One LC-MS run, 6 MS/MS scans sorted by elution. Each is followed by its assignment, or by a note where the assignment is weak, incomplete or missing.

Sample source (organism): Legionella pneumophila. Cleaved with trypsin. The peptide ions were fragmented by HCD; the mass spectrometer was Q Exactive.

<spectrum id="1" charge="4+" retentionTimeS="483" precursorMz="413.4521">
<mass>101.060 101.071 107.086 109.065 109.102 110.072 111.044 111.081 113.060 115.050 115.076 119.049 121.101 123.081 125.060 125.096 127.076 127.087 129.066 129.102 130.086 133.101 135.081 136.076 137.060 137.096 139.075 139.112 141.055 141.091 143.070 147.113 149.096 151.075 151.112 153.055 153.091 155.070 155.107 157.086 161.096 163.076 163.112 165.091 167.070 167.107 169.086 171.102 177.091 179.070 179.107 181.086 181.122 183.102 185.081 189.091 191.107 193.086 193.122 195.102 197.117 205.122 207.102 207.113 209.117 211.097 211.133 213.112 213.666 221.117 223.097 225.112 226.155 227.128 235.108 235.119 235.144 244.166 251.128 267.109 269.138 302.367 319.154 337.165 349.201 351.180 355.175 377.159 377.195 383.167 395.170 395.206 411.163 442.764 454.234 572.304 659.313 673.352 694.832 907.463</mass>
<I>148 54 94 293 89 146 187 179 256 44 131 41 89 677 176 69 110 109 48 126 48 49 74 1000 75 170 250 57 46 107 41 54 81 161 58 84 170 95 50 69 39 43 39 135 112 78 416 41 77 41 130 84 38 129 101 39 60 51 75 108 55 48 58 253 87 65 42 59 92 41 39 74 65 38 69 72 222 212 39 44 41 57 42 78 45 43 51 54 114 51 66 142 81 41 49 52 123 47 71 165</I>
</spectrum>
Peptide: VYAGSEHPHTAQ(deam)QPK [weak]; alternatively VYAGSEHPHTAQQ(deam)PK [very weak]
Too few site-determining ions to place the modification firmly.
Peak identities (first sequence):
imm Y	136.076
a2	235.144
y2	244.166
y8	907.463
imm H	110.072
y1-H2O	129.102
y12^2	659.313
int. GSEH	411.163
y13^2	694.832
y2-H2O	226.155
imm Q	101.071
y1	147.113
y5	572.304
y8^2	454.234
y1-NH3	130.086
y6	673.352

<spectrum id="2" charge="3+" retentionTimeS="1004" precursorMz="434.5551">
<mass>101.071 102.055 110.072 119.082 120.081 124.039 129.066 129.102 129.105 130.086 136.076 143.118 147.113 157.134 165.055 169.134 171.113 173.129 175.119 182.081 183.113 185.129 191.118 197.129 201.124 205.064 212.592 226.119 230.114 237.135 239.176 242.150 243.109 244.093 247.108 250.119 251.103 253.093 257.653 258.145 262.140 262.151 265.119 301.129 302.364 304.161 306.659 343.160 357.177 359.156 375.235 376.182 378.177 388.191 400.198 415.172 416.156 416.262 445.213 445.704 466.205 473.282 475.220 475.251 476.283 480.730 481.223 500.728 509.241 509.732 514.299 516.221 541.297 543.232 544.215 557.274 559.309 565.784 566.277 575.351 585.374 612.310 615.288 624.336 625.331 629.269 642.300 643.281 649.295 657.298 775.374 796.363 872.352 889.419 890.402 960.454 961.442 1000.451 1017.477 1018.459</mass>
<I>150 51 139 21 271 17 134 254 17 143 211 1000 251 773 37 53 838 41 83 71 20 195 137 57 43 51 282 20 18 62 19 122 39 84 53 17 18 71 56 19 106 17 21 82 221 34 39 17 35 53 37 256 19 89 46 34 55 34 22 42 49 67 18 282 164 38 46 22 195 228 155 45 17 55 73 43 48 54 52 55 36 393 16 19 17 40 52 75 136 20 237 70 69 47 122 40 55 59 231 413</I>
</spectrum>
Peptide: VAIGAN(deam)YHVNDK [weak]; alternatively VALGAN(deam)YHVNDK [weak]
These differ only by I and L, which have the same mass.
Peak identities (first sequence):
a2	143.118
b2	171.113
int. AI-CO	157.134
y9	1018.459
y5	612.310
y4	475.251
y3	376.182
y1-H2O	129.102
y1	147.113
y6	775.374
y9^2	509.732
imm Y	136.076
int. AI	185.129
int. GA-CO	101.071
y1-NH3	130.086
imm H	110.072
int. GA	129.066
int. AIG	242.150
y7	890.402
y2	262.140
y6^2	388.191
int. GAN(deam)	244.093
int. YH	301.129
int. HV	237.135
y9-H2O	1000.451
y8	961.442
int. N(deam)YH	416.156
y3-NH3	359.156
y10^2	566.277
int. HVND	466.205
y8^2	481.223
int. YHV	400.198
y10-H2O^2	557.274
y7^2	445.704
y5^2	306.659
int. IGAN(deam)	357.177
y9-H2O^2	500.728

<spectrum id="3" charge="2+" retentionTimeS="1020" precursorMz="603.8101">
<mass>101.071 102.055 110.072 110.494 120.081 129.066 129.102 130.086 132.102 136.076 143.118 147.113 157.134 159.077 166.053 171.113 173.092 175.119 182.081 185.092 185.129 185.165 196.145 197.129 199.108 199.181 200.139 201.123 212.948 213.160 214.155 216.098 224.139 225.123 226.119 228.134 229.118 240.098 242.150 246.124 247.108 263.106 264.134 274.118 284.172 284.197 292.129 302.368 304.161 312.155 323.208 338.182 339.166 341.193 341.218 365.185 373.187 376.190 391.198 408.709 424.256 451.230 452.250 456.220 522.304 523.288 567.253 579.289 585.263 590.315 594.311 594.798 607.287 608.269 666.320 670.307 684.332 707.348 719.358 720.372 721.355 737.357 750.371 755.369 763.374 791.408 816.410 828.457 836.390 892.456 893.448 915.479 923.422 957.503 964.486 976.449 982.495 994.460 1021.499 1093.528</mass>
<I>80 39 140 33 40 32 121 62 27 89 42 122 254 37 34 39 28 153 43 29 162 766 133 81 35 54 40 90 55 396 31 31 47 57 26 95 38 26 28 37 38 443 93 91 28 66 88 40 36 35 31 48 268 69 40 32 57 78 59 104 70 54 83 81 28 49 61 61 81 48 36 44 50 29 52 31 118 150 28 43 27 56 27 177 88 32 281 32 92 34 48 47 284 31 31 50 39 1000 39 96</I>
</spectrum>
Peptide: IVASQ(deam)QQFER [very strong]
Formula: C52H83N15O18; Mass error: +1.3 ppm
Peak identities:
y8	994.460
a2	185.165
b2	213.160
y7	923.422
y1	175.119
y5	707.348
y9	1093.528
y6	836.390
imm Q	101.071
b3	284.197
y4	579.289
y3	451.230
y8-H2O	976.449
parent-H2O^2	594.798
imm F	120.081
imm E	102.055
y2	304.161

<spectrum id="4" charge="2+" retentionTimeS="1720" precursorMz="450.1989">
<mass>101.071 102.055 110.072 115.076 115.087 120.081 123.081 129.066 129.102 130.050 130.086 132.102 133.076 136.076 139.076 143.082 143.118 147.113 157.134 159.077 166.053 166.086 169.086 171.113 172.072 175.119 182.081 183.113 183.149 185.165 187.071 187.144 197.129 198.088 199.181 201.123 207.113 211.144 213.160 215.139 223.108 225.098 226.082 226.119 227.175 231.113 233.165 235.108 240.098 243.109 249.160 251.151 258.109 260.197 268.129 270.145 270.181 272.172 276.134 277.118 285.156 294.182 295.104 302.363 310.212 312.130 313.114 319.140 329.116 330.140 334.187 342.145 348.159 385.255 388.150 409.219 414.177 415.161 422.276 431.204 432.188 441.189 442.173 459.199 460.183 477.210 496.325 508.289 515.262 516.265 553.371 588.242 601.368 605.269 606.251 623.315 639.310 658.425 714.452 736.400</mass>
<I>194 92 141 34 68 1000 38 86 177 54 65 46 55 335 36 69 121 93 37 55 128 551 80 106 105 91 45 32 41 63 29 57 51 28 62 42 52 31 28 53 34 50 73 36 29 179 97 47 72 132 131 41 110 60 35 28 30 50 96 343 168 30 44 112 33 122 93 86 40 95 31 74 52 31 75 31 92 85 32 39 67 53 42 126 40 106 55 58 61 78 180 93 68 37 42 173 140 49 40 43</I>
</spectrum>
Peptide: QNSFEQF [strong]
Formula: C40H54N10O14; Mass error: +1.3 ppm; Specificity: one end was not made by the enzyme
Peak identities:
imm F	120.081
y1	166.086
y2-NH3	277.118
a1	101.071
b2	243.109
b4-H2O	459.199
b3-H2O	312.130
b4	477.210
y2-H2O	276.134
b3	330.140
b5-H2O	588.242
b3-NH3	313.114
imm E	102.055
b2-NH3	226.082
parent-H2O^2	441.189
b2-H2O	225.098
b5	606.251
b4-NH3	460.183

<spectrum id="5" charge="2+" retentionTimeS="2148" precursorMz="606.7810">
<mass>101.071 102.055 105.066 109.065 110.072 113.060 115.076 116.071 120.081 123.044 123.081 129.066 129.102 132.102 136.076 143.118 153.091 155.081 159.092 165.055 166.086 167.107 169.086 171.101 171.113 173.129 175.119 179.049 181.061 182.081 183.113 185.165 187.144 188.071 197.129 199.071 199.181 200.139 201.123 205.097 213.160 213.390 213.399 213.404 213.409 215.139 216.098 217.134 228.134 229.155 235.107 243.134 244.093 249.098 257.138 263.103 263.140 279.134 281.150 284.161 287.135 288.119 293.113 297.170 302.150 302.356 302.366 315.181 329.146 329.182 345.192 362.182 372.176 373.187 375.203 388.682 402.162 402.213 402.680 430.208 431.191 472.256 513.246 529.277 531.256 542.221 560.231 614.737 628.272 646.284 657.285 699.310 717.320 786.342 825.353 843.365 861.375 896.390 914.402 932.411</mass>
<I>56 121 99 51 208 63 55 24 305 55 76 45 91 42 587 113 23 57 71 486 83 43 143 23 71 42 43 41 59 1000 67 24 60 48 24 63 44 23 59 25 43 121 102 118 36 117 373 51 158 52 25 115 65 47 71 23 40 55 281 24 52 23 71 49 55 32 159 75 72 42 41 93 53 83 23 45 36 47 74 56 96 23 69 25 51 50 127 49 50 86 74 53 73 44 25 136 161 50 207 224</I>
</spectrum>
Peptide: SQADTGPFGAVY [very strong]
Formula: C54H77N13O19; Mass error: +1.3 ppm; Specificity: one end was not made by the enzyme
Peak identities:
y1	182.081
imm Y	136.076
b2	216.098
imm F	120.081
y2	281.150
b10	932.411
b10-H2O	914.402
b9	861.375
int. GAV	228.134
b9-H2O	843.365
b6	560.231
int. PFGA	373.187
b7	657.285
b2-NH3	199.071
imm Q	101.071
int. GPF	302.150
b3	287.135
b6-H2O	542.221
b8-H2O	786.342
y2-H2O	263.140
b4	402.162
int. PFGAV	472.256
int. ADT	288.119
int. FGAV	375.203

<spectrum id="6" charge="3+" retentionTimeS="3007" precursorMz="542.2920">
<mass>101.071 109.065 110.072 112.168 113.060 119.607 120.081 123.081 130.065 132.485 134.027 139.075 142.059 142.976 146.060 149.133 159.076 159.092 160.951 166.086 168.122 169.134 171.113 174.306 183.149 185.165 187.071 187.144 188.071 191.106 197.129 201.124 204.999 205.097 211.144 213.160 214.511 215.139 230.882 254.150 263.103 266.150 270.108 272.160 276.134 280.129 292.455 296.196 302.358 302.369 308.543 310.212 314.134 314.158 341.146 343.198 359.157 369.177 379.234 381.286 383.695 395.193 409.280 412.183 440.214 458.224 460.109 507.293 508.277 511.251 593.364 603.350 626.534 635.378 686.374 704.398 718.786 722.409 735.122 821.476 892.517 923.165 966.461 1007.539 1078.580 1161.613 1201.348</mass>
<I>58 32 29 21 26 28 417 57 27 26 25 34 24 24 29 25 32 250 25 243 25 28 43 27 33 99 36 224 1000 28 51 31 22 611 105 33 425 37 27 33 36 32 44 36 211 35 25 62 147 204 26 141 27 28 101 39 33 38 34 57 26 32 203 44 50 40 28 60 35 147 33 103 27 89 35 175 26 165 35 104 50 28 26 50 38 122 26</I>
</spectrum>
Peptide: VPVLPESVADATVAAW [very strong]
Formula: C75H117N17O23; Mass error: +2.1 ppm; Specificity: one end was not made by the enzyme
Peak identities:
y1	205.097
imm W	159.092
y2	276.134
b4	409.280
b7-H2O	704.398
b7	722.409
int. PVL	310.212
b12-H2O	1161.613
b8	821.476
b6	635.378
b3	296.196
a4	381.286
b2	197.129
b9	892.517
b10	1007.539
int. ATVA	343.198
b11	1078.580
int. ATV	272.160
int. ATV-H2O	254.150
int. ADAT	359.157
a2	169.134
int. PES	314.134